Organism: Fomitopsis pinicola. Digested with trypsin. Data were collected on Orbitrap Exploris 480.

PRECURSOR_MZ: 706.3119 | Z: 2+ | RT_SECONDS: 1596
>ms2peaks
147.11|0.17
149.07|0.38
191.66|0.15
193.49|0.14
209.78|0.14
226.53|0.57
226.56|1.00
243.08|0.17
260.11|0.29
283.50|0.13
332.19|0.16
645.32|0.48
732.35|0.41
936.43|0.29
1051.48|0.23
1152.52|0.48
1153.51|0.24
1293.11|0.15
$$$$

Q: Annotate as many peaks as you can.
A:
- y1 +K, 147.11
- y3 +GQ, 332.19
- y6 +PSE, 645.32
- y7 +S, 732.35
- y9 +GF, 936.43
- y10 +D, 1051.48
- y11 +T, 1152.52
- b2 +MQ, 260.11
- b2-NH3, 243.08

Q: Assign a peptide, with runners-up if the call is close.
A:
- MQTDGFSPSEGQK - confident

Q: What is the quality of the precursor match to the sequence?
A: The m/z should be 706.3115 in theory, so the error is +0.5 ppm.

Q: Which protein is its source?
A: Mitochondrial carrier (FOMPIDRAFT_1021863, S8EHW6, Fomitopsis schrenkii), residues 234 to 246.

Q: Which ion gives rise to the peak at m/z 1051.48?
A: The peak at m/z 1051.48 is assigned to y10, which represents the last 10 residues (DGFSPSEGQK), charge 1+.

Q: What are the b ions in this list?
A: b2.